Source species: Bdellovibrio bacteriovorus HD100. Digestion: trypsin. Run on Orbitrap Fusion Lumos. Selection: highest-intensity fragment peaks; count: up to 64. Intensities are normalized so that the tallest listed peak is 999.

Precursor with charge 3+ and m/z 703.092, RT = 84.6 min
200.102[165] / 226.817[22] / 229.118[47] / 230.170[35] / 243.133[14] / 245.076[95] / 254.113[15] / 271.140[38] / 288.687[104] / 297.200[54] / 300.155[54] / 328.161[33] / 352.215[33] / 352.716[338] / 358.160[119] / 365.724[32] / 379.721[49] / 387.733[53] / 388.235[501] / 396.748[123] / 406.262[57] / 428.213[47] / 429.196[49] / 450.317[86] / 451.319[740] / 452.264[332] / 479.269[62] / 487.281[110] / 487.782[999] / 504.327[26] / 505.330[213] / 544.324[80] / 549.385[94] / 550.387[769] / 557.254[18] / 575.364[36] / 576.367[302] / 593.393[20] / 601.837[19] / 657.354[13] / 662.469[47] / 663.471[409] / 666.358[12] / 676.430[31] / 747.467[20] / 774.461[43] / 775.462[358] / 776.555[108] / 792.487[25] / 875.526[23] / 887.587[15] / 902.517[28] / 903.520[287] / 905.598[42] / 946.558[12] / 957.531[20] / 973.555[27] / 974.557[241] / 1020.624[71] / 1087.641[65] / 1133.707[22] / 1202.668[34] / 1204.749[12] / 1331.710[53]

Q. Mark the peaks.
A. 550.387 (y2+); 451.319 (y1+); 663.471 (y3+); 775.462 (b5+); 576.367 (b3+); 903.520 (b6+); 974.557 (b7+); 505.330 (b2+); 200.102 (AQ internal); 358.160 (LDE internal); 776.555 (y4+); 245.076 (DE internal); 1020.624 (y6+); 1087.641 (b8+); 406.262 (b1+); 300.155 (ALD internal); 1331.710 (b10+); 429.196 (ALDE internal); 229.118 (LD internal); 428.213 (QALD internal); 905.598 (y5+); 271.140 (AQA internal); 1202.668 (b9+); 328.161 (QAQ internal); 875.526 (a6+); 1133.707 (y7+); 957.531 (b7-NH3+); 747.467 (a5+); 887.587 (y5-H2O+); 243.133 (EL internal); 1204.749 (y8+); 946.558 (a7+)

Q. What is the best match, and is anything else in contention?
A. [TMTpro]-TVAQAQALDELLVK[TMTpro] - confident, 98%

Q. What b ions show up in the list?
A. b1, b2, b3, b5, b6, b7, b8, b9 and b10.

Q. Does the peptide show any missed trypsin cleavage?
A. The peptide contains none.

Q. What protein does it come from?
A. Adenylate kinase (adk, P61115), residues 87 to 100.

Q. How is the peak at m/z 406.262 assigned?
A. The signal at m/z 406.262 corresponds to b1+, namely the first residue (T), charge 1+.